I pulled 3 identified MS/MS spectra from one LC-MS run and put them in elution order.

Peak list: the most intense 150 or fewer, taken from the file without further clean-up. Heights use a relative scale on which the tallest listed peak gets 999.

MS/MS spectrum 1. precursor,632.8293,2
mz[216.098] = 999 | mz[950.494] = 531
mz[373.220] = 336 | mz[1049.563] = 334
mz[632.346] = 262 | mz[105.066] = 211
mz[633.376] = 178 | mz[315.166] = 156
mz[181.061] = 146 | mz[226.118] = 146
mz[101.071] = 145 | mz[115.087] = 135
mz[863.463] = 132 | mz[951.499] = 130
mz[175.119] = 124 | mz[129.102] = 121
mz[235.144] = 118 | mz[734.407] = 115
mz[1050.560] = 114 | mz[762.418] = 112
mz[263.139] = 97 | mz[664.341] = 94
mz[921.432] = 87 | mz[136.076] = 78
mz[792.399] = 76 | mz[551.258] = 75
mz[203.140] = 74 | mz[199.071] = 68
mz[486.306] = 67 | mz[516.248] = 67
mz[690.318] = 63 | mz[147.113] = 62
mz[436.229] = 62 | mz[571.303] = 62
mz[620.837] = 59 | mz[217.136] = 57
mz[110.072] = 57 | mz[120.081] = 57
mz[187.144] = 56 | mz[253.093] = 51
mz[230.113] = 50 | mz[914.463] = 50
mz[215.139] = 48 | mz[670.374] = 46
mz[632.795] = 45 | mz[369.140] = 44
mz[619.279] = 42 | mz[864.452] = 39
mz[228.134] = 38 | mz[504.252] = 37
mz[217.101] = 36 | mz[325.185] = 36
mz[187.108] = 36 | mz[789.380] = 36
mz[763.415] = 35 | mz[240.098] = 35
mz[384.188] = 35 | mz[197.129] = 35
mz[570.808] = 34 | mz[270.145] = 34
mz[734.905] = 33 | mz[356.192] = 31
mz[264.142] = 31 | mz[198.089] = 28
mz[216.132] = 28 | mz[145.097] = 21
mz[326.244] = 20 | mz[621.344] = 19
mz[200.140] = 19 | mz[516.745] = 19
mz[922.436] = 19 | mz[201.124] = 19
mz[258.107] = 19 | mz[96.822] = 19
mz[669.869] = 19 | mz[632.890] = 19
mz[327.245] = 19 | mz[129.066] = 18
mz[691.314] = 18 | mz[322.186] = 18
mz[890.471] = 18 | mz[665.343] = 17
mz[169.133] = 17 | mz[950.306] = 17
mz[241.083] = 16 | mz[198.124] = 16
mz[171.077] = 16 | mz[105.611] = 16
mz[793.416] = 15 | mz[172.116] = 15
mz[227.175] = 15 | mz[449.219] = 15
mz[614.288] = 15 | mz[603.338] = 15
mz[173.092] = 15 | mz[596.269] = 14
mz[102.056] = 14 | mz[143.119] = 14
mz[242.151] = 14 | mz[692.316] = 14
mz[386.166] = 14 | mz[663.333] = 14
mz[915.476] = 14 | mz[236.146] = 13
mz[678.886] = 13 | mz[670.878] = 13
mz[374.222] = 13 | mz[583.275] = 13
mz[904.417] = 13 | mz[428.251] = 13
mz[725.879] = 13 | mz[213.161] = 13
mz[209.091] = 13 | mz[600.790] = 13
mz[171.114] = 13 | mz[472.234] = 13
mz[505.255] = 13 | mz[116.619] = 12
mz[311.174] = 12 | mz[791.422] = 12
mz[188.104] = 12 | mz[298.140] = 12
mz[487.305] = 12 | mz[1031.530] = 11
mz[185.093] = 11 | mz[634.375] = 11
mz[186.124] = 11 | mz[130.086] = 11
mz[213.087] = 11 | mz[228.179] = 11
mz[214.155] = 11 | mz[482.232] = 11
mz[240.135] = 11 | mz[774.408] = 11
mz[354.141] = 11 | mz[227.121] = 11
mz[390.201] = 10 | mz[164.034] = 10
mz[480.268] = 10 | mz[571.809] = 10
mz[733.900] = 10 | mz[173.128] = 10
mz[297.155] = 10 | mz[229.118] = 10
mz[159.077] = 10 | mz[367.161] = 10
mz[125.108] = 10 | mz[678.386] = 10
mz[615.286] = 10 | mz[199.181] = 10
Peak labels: {"175.119": "y(1)", "373.220": "y(3)", "486.306": "y(4)", "762.418": "y(6)", "863.463": "y(7)", "950.494": "y(8)", "1049.563": "y(9)", "216.098": "b(2)", "315.166": "b(3)", "356.192": "y(3)-NH3", "198.089": "b(2)-H2O", "199.071": "b(2)-NH3", "297.155": "b(3)-H2O", "298.140": "b(3)-NH3", "384.188": "b(4)-H2O", "188.104": "a(2)", "187.108": "internal VS", "200.140": "internal QV-CO", "228.134": "internal QV", "390.201": "internal EFI", "101.071": "Q immonium", "102.056": "E immonium", "120.081": "F immonium", "217.101": "b(2) isotope", "374.222": "y(3) isotope", "487.305": "y(4) isotope", "763.415": "y(6) isotope", "951.499": "y(8) isotope", "1050.560": "y(9) isotope"}
Hits: {"SQVSTEFIPTR": "near certain"}
Molecular formula: C55H89N15O19 | Calculated monoisotopic mass: 1263.6459 Da | Measured neutral mass: 1263.644 Da

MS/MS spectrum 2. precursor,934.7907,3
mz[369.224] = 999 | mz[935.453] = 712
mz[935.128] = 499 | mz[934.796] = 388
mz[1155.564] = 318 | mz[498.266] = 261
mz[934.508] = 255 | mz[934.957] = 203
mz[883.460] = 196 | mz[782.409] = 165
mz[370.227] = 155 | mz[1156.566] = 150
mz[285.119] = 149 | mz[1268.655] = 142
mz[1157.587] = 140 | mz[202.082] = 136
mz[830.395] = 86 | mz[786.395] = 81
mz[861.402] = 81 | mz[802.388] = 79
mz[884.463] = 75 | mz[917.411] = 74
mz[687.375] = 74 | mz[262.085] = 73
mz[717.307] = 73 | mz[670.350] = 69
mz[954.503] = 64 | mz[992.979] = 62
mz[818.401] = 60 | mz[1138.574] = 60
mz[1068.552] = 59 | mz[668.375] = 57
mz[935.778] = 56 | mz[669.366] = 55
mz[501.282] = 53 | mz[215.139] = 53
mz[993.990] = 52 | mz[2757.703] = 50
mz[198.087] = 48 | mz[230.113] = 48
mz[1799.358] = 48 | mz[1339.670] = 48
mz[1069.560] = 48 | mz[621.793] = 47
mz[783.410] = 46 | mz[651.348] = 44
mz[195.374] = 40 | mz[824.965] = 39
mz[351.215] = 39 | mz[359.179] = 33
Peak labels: {"369.224": "y(3)", "498.266": "y(4)", "668.375": "y(6)", "782.409": "y(7)", "883.460": "y(8)", "954.503": "y(9)", "1068.552": "y(10)", "1155.564": "y(11)", "1268.655": "y(12)", "992.979": "y(19)++", "202.082": "b(2)", "687.375": "b(7)", "818.401": "b(8)", "351.215": "y(3)-H2O", "651.348": "y(6)-NH3", "285.119": "b(3)-H2O", "669.366": "b(7)-H2O", "670.350": "b(7)-NH3", "934.796": "precursor+++", "215.139": "internal TL", "370.227": "y(3) isotope", "783.410": "y(7) isotope", "884.463": "y(8) isotope", "935.128": "precursor+++ isotope", "1069.560": "y(10) isotope", "1156.566": "y(11) isotope"}
Hits: {"NSTLSALMPSETSSQISNATNGIEPPR": "very likely"}
Molecular formula: C115H192N34O45S | Calculated monoisotopic mass: 2801.3502 Da | Measured neutral mass: 2801.350 Da

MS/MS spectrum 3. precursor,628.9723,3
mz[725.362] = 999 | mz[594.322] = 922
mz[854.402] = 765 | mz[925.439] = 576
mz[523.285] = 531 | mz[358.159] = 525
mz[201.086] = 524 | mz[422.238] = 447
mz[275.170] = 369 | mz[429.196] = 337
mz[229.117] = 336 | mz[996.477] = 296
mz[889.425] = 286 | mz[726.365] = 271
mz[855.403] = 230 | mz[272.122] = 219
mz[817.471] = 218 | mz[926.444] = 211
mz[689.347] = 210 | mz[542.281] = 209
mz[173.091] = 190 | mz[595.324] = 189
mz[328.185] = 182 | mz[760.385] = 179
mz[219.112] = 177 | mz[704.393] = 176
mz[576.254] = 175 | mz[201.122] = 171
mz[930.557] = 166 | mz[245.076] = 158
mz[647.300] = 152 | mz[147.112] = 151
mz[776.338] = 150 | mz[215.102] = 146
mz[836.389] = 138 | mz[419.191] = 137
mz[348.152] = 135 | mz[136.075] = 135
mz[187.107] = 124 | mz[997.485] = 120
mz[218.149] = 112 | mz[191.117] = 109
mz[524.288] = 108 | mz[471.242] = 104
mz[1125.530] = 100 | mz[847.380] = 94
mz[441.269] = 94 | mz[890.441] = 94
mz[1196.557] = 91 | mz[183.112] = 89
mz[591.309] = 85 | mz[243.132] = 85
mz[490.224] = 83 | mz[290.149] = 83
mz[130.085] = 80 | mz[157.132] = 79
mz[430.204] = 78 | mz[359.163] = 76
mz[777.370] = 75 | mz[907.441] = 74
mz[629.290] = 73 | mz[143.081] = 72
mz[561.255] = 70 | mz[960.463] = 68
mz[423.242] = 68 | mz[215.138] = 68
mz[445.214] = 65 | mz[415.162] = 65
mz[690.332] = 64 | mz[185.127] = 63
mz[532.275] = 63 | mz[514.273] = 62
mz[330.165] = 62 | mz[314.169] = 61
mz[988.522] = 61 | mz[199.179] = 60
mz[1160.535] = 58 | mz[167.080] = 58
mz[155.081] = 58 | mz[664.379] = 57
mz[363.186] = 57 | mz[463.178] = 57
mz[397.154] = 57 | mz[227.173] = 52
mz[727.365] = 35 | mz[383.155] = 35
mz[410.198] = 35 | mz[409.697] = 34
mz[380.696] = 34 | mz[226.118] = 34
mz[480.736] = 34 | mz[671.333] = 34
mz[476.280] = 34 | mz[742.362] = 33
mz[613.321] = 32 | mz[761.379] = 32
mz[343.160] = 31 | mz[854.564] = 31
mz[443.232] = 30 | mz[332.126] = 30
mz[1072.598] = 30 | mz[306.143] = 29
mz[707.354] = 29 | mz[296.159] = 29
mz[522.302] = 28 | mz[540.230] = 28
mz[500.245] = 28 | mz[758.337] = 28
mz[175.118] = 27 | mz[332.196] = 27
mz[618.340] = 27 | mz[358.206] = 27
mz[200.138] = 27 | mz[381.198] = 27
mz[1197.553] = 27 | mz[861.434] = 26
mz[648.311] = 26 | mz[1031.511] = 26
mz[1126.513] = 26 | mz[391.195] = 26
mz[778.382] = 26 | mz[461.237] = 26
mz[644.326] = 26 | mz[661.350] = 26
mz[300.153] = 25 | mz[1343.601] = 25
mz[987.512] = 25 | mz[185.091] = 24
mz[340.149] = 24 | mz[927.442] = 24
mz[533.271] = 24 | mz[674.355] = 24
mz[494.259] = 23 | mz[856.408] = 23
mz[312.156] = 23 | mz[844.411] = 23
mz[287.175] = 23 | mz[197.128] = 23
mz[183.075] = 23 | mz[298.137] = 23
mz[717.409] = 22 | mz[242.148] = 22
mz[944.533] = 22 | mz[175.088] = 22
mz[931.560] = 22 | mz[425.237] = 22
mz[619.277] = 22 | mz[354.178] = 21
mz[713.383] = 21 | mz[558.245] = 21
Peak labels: {"147.112": "y(1)", "218.149": "y(2)", "275.170": "y(3)", "422.238": "y(4)", "523.285": "y(5)", "594.322": "y(6)", "725.362": "y(7)", "363.186": "y(7)++", "854.402": "y(8)", "925.439": "y(9)", "996.477": "y(10)", "1125.530": "y(11)", "1196.557": "y(12)", "229.117": "b(2)", "358.159": "b(3)", "471.242": "b(4)", "542.281": "b(5)", "689.347": "b(6)", "760.385": "b(7)", "889.425": "b(8)", "960.463": "b(9)", "1160.535": "b(11)", "130.085": "y(1)-NH3", "200.138": "y(2)-H2O", "707.354": "y(7)-H2O", "354.178": "y(7)-H2O++", "836.389": "y(8)-H2O", "419.191": "y(8)-NH3++", "490.224": "y(10)-NH3++", "340.149": "b(3)-H2O", "671.333": "b(6)-H2O", "201.122": "a(2)", "330.165": "a(3)", "661.350": "a(6)", "861.434": "a(8)", "143.081": "internal AA", "155.081": "internal AT-H2O", "157.132": "internal IA-CO", "173.091": "internal AT", "183.075": "internal AE-H2O", "185.127": "internal IA", "191.117": "internal AF-CO", "201.086": "internal AE", "215.138": "internal EI-CO", "219.112": "internal AF", "243.132": "internal EI", "245.076": "internal DE", "272.122": "internal AEA", "290.149": "internal AFA", "296.159": "internal EIA-H2O", "306.143": "internal TFG", "314.169": "internal EIA", "332.126": "internal AEM", "332.196": "internal IAF", "343.160": "internal AEAA", "348.152": "internal FAE", "429.196": "internal DEIA", "461.237": "internal EIAF", "359.163": "b(3) isotope", "423.242": "y(4) isotope", "524.288": "y(5) isotope", "595.324": "y(6) isotope", "726.365": "y(7) isotope", "727.365": "y(7) 2nd isotope", "855.403": "y(8) isotope", "856.408": "y(8) 2nd isotope", "926.444": "y(9) isotope", "927.442": "y(9) 2nd isotope", "997.485": "y(10) isotope", "1197.553": "y(12) isotope"}
Hits: {"IDEIAFAEAAEMATFGAK": "near certain"}
Molecular formula: C84H129N19O28S | Calculated monoisotopic mass: 1883.8975 Da | Measured neutral mass: 1883.895 Da
Probably co-isolated: DVIILLDSITR (2+), giving y(1) 175.118, b(2) 215.102, b(3) 328.185, b(4) 441.269, y(4) 476.280, y(5) 591.309, y(6) 704.393, y(7) 817.471, y(8) 930.557

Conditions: The sample analysed here came from Escherichia coli. Conditions of this sample: strain: K-12; material: cell pellet; medium: M9 minimal medium with glucose. For digestion, trypsin was used. Setup: Q Exactive Plus, HCD.